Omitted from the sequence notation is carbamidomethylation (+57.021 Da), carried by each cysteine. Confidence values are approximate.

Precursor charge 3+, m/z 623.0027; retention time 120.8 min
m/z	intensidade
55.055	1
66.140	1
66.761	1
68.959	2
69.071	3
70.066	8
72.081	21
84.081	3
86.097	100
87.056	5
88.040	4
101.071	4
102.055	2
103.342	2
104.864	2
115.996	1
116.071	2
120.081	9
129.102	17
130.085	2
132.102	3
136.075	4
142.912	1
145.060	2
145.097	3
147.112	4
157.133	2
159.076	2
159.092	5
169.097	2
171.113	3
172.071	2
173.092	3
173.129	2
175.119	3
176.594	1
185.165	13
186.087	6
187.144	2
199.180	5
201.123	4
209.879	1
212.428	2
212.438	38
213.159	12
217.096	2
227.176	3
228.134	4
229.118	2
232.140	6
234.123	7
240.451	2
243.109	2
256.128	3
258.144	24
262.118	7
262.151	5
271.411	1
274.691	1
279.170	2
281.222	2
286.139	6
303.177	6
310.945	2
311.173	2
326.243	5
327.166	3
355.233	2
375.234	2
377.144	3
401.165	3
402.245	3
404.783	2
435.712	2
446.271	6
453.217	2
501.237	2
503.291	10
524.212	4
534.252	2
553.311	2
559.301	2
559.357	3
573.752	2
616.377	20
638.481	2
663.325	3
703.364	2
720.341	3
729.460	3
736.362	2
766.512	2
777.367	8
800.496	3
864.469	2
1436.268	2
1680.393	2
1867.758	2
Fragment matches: 175.119 y1 | 262.151 y2 | 375.234 y3 | 446.271 y4 | 559.357 y5 | 616.377 y6 | 729.460 y7 | 800.496 y8 | 173.092 b2 | 256.128 b3-H2O | 327.166 b4-H2O | 145.097 a2 | 355.233 internal AIGL | 86.097 imm(L/I) | 87.056 imm(N) | 136.075 imm(Y)
Proposed sequence: ATTASSSYINAAIGLALSR, confident, 99%
Modified residues: none
Calculated monoisotopic mass: 1865.9847 Da
Precursor mass error: +0.8 ppm
Matched intensity: 32%
Cleavages seen: 9 of 18
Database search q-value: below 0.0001
From protein: Phenylalanine--tRNA ligase beta subunit (CNAG_02763, J9VMY0)
Position in protein: 302-320
Protein's organism: Cryptococcus neoformans
Residues the ladder does not order: A1-T2, T3-A11
Likely also present: NFDFIVLGGGAGGCTVAGR, charge 3, m/z 623.31; its peaks: 232.140 y2 | 262.118 b2 | 303.177 y3 | 377.144 b3 | 402.245 y4 | 503.291 y5 | 524.212 b4 | 663.325 y6 | 720.341 y7 | 736.362 b6 | 777.367 y8

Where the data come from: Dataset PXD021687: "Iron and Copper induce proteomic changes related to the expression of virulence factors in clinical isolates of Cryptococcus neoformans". The sample material stems from Cryptococcus neoformans VNI. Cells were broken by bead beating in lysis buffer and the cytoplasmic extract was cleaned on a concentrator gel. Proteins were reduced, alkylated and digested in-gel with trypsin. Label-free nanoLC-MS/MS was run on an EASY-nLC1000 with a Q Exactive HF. Enzyme: trypsin. The instrument was Q Exactive HF.